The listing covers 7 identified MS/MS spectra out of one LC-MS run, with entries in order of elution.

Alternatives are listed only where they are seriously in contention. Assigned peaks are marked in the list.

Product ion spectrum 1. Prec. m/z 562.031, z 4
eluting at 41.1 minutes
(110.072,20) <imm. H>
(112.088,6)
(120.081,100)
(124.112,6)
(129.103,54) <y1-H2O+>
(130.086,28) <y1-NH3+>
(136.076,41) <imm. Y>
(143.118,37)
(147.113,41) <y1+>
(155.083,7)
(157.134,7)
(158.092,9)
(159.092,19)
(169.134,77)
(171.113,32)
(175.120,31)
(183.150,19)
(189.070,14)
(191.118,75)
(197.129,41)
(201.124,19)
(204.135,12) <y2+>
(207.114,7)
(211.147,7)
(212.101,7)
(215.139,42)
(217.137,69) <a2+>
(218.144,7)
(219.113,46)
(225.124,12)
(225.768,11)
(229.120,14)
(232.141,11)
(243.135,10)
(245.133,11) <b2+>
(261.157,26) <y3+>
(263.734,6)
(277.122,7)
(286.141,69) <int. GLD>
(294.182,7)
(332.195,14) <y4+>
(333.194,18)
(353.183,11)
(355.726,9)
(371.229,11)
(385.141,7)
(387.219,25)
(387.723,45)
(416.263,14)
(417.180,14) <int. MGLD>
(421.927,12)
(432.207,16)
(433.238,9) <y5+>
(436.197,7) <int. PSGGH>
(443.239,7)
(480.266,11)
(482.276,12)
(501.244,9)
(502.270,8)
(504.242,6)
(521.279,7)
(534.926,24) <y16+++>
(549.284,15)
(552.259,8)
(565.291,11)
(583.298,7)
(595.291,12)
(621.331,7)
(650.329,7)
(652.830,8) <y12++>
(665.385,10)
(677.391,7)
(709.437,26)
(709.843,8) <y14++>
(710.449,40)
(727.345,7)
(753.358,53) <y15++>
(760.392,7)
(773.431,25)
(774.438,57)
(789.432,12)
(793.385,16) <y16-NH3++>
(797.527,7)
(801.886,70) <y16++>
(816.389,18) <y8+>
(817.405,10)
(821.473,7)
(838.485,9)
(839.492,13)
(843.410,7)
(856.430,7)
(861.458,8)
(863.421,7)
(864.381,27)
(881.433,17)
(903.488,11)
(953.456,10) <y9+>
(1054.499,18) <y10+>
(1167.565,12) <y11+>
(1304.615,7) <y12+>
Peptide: IMGLDLPSGGHLTHGYYTAGGK
Assignment confidence: 99%
Mods: none
Matched intensity: 34%
Order not shown by the fragments: I1-M2, G3-L6, G15-Y17

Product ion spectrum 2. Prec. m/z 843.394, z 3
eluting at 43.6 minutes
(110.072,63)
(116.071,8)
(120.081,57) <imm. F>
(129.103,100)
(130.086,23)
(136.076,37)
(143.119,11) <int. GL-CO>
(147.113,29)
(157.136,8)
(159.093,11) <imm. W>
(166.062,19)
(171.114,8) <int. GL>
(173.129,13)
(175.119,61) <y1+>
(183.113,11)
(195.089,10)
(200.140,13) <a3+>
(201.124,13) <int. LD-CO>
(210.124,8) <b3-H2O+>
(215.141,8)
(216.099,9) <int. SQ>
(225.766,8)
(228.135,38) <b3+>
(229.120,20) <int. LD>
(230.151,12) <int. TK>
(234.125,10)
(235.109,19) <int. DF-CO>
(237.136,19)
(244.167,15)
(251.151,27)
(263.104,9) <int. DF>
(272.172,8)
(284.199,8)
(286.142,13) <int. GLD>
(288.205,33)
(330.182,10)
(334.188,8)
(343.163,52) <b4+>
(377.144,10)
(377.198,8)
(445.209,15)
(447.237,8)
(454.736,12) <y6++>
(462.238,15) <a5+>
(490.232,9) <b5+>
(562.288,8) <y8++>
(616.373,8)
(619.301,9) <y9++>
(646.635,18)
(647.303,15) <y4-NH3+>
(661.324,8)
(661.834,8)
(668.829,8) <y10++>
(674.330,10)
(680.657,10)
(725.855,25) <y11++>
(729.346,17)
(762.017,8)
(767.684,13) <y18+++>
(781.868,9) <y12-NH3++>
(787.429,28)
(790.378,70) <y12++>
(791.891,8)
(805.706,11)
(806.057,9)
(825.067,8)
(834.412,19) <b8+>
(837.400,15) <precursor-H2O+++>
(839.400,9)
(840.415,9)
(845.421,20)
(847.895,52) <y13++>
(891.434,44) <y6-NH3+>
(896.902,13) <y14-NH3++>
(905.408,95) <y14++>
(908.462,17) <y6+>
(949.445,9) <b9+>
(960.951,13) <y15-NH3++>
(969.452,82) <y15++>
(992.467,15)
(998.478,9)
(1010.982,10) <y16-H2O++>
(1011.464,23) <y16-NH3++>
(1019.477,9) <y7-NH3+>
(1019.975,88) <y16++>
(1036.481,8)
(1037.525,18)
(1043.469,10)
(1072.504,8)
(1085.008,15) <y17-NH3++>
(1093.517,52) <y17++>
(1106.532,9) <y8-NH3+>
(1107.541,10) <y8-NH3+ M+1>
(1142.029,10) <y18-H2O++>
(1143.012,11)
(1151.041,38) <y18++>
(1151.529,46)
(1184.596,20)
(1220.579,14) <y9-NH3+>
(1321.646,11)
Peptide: GGLDFTKDDENVNSQPFM[+15.9949]RWR
Assignment confidence: 98%
Mods: oxidation on M18
Matched intensity: 58%
Order not shown by the fragments: G1-L3, S14-Q15, P16-W20

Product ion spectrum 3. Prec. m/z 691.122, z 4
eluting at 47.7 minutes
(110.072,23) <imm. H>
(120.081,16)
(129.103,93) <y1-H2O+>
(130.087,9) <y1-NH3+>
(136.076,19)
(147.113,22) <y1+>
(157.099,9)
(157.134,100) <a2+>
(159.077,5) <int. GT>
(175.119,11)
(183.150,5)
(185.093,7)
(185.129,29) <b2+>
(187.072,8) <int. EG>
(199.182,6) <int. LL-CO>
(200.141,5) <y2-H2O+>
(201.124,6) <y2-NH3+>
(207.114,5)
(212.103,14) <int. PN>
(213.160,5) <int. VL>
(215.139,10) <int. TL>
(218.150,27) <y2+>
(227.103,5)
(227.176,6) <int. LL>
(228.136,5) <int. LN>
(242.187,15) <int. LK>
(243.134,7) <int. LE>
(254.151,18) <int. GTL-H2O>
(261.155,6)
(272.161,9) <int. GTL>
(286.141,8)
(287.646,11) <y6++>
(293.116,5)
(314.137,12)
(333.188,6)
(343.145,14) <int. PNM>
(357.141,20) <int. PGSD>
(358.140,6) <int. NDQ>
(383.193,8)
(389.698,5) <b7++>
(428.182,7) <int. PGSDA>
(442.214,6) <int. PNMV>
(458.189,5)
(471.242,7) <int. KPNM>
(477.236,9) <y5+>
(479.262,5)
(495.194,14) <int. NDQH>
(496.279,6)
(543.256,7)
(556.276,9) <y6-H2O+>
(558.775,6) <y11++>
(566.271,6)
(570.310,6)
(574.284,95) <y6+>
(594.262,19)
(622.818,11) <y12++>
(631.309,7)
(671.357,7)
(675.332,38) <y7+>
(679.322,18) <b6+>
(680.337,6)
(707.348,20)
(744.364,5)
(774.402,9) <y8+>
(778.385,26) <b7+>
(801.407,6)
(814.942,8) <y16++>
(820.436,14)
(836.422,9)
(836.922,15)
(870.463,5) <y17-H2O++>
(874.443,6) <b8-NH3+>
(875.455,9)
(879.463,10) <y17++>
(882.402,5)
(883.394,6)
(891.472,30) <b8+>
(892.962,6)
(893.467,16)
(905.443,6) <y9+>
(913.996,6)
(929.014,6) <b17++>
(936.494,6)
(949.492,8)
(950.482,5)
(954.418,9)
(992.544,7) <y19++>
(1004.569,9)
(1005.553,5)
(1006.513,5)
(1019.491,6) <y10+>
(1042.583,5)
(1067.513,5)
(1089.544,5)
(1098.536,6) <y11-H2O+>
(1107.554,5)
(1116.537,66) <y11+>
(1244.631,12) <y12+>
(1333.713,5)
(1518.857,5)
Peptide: ALNDQHVLLEGTLLKPNMVTPGSDAK
Assignment confidence: 99%
Mods: none
Matched intensity: 70%
Order not shown by the fragments: A1-L2, N3-H6, G11-L14, G22-D24

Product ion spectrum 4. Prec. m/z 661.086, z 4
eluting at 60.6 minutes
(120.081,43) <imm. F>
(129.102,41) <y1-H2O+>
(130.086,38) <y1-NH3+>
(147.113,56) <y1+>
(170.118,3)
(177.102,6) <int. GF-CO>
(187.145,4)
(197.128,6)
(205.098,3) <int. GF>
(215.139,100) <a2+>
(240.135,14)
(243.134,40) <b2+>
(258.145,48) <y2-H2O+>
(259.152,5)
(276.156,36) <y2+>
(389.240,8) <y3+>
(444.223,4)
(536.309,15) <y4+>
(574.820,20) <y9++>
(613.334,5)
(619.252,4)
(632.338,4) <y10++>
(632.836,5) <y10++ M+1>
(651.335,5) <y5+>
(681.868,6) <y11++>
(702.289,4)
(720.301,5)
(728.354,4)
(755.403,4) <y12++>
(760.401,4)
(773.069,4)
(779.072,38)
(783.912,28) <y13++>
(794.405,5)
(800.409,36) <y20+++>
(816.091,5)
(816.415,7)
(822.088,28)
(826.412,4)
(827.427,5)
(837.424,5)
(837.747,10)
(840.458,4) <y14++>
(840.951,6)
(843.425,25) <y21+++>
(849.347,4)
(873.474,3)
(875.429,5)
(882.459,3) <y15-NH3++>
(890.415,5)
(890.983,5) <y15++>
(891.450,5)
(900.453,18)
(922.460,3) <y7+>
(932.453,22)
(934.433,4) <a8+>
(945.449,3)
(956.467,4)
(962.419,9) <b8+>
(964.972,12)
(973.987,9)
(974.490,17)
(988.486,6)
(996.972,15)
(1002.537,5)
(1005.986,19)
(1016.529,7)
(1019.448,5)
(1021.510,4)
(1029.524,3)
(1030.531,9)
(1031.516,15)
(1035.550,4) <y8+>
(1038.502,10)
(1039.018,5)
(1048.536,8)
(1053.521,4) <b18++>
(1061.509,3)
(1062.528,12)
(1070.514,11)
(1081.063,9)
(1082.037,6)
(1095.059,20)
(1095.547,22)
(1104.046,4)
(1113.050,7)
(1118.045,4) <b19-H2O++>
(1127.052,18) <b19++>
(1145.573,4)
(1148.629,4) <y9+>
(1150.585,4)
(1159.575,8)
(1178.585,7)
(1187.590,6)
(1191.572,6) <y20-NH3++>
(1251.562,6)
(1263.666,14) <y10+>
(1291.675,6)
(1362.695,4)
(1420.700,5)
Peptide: LEGEREM[+15.9949]TLGFVDLLRDDFIEK
Assignment confidence: 99%
Mods: oxidation on M7
Matched intensity: 55%
Order not shown by the fragments: G3-M7, R16-D17

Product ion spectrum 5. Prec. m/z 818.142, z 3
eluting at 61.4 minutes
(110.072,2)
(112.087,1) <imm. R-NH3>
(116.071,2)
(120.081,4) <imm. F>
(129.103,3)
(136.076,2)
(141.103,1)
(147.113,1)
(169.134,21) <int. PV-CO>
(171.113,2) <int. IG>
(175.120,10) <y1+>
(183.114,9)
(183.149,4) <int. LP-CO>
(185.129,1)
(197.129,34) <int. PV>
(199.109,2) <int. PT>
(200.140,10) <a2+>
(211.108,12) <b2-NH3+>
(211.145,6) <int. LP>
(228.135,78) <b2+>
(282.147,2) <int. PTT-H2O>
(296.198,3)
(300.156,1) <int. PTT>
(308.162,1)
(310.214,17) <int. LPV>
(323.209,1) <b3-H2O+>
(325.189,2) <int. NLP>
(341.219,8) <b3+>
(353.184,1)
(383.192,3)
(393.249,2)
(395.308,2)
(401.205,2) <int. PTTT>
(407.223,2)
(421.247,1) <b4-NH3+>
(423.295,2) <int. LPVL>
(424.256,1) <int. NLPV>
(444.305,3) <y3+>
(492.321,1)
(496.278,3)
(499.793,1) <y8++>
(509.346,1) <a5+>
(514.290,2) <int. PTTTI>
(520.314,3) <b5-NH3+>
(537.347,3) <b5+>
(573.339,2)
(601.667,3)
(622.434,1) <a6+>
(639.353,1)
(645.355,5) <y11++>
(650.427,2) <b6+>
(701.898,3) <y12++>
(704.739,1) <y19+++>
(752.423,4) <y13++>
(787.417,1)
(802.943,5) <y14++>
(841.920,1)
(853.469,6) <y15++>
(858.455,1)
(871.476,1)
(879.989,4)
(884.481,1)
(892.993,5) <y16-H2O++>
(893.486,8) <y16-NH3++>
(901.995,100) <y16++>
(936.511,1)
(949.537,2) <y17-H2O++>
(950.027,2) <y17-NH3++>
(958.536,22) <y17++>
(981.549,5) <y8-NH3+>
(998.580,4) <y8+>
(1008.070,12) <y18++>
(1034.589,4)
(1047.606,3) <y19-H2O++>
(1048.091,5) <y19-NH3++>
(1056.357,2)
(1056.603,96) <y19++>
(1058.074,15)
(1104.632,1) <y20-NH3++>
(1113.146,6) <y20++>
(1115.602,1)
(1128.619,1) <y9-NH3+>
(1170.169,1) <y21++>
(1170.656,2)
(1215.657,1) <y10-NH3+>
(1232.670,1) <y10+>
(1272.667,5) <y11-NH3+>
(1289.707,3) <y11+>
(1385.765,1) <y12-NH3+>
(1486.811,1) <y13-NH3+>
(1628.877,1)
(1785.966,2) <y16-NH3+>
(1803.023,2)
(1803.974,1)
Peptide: LNLPVLPTTTIGSFPQTVELRR
Assignment confidence: 90%
Mods: none
Matched intensity: 87%
Order not shown by the fragments: S13-F14, P15-E19, L20-R21

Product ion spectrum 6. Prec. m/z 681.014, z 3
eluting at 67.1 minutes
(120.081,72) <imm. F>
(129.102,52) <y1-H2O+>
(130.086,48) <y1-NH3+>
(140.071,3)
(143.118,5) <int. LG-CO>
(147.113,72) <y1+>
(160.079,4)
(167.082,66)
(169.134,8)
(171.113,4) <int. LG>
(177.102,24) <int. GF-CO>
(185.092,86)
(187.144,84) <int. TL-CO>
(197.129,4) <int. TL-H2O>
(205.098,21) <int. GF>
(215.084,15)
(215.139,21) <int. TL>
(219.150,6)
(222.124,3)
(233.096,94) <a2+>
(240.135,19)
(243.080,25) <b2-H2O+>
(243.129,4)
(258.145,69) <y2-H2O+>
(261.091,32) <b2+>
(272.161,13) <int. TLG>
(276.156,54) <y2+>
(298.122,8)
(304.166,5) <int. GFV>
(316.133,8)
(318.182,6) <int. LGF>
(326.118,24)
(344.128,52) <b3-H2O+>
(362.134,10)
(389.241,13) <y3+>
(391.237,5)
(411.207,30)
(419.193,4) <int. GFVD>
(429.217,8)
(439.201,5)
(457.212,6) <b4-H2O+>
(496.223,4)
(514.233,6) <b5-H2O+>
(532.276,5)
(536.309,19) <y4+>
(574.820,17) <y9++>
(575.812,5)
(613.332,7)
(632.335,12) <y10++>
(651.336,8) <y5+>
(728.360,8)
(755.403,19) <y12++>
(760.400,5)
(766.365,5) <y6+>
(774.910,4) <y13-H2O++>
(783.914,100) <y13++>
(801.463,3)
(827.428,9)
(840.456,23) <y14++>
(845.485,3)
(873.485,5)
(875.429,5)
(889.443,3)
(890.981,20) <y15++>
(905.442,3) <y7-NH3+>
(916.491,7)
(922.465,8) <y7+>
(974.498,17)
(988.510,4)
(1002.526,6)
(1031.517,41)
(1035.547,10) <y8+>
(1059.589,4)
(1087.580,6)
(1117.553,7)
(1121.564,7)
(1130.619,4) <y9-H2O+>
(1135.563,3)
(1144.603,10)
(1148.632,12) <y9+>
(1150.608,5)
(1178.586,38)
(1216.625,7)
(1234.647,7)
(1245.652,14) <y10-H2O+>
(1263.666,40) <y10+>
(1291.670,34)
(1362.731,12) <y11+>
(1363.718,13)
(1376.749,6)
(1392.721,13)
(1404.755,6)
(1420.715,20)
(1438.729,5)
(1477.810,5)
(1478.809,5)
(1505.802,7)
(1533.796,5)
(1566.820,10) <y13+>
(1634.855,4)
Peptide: EMTLGFVDLLRDDFIEK
Assignment confidence: 99%
Mods: none
Matched intensity: 63%
Order not shown by the fragments: E1-M2

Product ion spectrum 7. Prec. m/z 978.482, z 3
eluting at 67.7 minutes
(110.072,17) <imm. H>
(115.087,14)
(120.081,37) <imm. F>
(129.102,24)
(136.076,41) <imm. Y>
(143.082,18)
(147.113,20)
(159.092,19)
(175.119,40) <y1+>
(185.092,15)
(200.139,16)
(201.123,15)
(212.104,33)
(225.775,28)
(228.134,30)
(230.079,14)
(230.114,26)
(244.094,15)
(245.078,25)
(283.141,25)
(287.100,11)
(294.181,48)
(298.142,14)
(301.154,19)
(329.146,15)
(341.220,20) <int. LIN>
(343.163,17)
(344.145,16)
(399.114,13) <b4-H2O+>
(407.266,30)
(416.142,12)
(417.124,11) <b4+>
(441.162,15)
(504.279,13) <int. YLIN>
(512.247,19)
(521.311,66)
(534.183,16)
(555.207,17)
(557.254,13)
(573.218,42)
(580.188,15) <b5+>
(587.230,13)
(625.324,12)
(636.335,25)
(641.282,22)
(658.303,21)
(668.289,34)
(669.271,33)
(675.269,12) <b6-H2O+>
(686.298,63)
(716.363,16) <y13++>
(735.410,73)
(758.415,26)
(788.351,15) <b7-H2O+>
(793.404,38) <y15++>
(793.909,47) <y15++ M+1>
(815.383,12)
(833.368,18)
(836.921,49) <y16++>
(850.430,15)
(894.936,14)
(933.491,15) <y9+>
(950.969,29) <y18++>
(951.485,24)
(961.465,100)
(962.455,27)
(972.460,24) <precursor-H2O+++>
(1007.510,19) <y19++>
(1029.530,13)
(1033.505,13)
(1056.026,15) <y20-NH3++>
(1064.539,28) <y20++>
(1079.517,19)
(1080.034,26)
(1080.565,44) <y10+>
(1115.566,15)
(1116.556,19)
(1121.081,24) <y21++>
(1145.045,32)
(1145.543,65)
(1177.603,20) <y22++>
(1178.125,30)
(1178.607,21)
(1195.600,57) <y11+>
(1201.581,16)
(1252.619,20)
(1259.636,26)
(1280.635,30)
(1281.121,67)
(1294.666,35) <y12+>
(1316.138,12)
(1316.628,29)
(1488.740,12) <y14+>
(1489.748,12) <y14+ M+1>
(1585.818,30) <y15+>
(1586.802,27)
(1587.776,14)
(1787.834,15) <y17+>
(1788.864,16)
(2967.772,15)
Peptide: DGDEYLINLIDSPGHVDFSSEVTAALR
Assignment confidence: 95%
Mods: none
Matched intensity: 30%
Order not shown by the fragments: D1-E4, S19-L26

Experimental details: The sample material stems from Triticum aestivum. Peptides were produced with trypsin as the protease. Note that fragmentation was by HCD.